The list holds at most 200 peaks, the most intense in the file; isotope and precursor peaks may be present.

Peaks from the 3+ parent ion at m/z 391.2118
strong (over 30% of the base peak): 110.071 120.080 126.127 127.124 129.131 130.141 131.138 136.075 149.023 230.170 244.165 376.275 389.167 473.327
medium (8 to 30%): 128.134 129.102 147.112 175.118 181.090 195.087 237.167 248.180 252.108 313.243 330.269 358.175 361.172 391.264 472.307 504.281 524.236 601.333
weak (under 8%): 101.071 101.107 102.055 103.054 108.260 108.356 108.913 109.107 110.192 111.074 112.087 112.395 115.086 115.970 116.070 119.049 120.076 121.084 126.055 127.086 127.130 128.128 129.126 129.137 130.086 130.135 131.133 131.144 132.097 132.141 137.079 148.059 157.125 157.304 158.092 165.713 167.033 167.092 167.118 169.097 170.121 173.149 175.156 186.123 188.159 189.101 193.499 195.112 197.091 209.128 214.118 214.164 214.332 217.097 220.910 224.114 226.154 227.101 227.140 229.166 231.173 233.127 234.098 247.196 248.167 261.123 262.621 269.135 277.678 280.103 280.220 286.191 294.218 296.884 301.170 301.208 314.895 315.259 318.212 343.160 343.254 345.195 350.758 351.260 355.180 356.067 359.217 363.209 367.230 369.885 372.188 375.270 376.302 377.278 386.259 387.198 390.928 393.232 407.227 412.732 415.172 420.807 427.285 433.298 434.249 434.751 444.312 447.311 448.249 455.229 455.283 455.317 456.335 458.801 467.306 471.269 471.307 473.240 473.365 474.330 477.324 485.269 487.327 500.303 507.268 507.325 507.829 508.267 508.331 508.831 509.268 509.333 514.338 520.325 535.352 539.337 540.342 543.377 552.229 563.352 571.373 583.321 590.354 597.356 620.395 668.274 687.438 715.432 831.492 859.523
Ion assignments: {"376.275": "y1", "473.327": "y2", "237.167": "y2++", "620.395": "y3", "195.087": "b2", "252.108": "b3", "389.167": "b4", "552.229": "b5", "455.317": "y2-H2O", "234.098": "b3-H2O", "167.092": "a2", "224.114": "a3", "361.172": "a4", "524.236": "a5", "415.172": "int GGHY", "110.071": "imm. H", "120.080": "imm. F", "136.075": "imm. Y", "230.170": "cleaved tag", "126.127": "tag reporter", "127.124": "tag reporter", "127.130": "tag reporter", "128.128": "tag reporter", "128.134": "tag reporter", "129.126": "tag reporter", "129.131": "tag reporter", "129.137": "tag reporter", "130.135": "tag reporter", "130.141": "tag reporter", "131.133": "tag reporter", "131.138": "tag reporter", "131.144": "tag reporter", "111.074": "imm. H isotope", "121.084": "imm. F isotope", "132.141": "tag reporter isotope", "137.079": "imm. Y isotope", "231.173": "cleaved tag isotope", "377.278": "y1 isotope", "474.330": "y2 isotope"}
Ranking:
1. HGGHYFPK(+229.16), 98%
Mods: a TMT 6/10/11-plex tag on K8
Chemical formula: C53[13C]4H79N14[15N]O12
Bonds covered: 6 of 7
Order not fixed by the main ion series: H1-G2

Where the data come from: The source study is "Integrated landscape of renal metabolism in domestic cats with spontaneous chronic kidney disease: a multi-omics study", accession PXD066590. Organism(s): Felis catus. Sample conditions: material: kidney cortex. Protease: trypsin. Instrument used: Orbitrap Fusion Lumos.